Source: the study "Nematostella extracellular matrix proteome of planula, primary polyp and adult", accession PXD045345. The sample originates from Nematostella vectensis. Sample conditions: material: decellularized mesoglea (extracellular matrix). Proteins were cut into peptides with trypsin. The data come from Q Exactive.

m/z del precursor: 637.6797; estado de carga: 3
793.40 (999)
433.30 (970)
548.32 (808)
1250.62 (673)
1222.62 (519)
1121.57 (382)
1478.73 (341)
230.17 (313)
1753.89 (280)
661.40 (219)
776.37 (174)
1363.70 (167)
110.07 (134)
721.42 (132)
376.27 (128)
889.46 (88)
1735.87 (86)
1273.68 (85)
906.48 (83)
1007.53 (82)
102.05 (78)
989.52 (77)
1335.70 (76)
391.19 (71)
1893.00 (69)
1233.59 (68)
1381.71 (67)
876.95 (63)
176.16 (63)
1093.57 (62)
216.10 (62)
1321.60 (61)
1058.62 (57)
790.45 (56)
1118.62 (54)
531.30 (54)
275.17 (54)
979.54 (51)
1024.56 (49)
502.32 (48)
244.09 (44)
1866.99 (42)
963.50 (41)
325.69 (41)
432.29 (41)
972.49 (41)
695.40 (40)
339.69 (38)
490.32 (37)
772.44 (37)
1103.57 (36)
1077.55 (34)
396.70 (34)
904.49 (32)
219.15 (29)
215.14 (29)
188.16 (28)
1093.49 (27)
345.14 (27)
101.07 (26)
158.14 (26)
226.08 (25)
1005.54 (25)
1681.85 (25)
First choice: [TMT6plex]-YREDITNELN[Deamidated]GK[TMT6plex], 0.99
Modifications: a TMT 6/10/11-plex tag on the N-terminus, deamidation on N10 and a TMT 6/10/11-plex tag on K12
Theoretical neutral mass: 1910.0151 Da
Precursor error: +1.1 ppm
Share of listed intensity explained: 79%
Protein: 14-3-3 domain-containing protein (NEMVEDRAFT_v1g165473, A7S252)
Residues: 88-99
Organism: Nematostella vectensis
Assignments:
102.05  immonium E
215.14  internal IT
216.10  internal TN
226.08  internal NE-H2O
230.17  tag ion
244.09  internal NE
275.17  b2^2
339.69  b3^2
345.14  internal TNE
376.27  y1
433.30  y2
531.30  y3-NH3
548.32  y3
661.40  y4
772.44  y5-H2O
776.37  b4-NH3
790.45  y5
793.40  b4
889.46  b5-NH3
904.49  y6
906.48  b5
979.54  a6
989.52  b6-H2O
1005.54  y7
1007.53  b6
1103.57  b7-H2O
1118.62  y8
1121.57  b7
1222.62  a8
1233.59  b8-NH3
1250.62  b8
1335.70  a9
1363.70  b9
1478.73  b10